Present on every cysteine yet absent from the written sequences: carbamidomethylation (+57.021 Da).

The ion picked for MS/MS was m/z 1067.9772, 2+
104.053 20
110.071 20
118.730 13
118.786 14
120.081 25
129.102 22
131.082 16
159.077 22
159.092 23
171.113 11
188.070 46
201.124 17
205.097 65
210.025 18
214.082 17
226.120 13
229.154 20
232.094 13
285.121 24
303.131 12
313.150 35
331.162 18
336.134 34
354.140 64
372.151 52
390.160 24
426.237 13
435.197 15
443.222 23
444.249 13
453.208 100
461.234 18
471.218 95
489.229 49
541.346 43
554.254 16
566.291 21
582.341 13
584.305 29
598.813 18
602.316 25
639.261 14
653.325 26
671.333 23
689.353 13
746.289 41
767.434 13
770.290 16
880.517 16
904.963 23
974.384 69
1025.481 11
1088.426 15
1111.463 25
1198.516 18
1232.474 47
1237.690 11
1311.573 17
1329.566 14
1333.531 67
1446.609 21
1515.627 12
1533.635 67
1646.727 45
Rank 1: SASGSVISLTGSNPMHDASMW - confident
Mods: none | Formula: C89H139N25O32S2 | Calculated monoisotopic mass: 2133.9459 Da | Precursor error: -2.9 ppm | From protein: Threonine synthase-like 1 (THNSL1, Q8IYQ7) | Position in protein: 123-143
Matched peaks: imm. M = 104.053, imm. H = 110.071, a2 = 131.082, b2 = 159.077, imm. W = 159.092, IS internal = 201.124, y1 = 205.097, SGS-18 internal = 214.082, SGS internal = 232.094, b4-18 = 285.121, b4 = 303.131, SGSV internal = 331.162, y2 = 336.134, b5-18 = 372.151, b5 = 390.160, a6 = 461.234, b6-18 = 471.218, b6 = 489.229, b7-18 = 584.305, b7 = 602.316, b8-18 = 671.333, b8 = 689.353, y6 = 746.289, y8 = 974.384, y9 = 1088.426, y11 = 1232.474, y12 = 1333.531, y13 = 1446.609, y14-18 = 1515.627, y14 = 1533.635, y15 = 1646.727

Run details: The sample is from Homo sapiens. Conditions of this sample: material: prefrontal cortex, sarkosyl-insoluble filament extract; clinical group: FTLD-TDP type C; extract: sarkosyl-insoluble, chymotrypsin digest; fraction: 1. Enzymatic digestion was performed using chymotrypsin. Which instrument and fragmentation? Q Exactive Plus and HCD.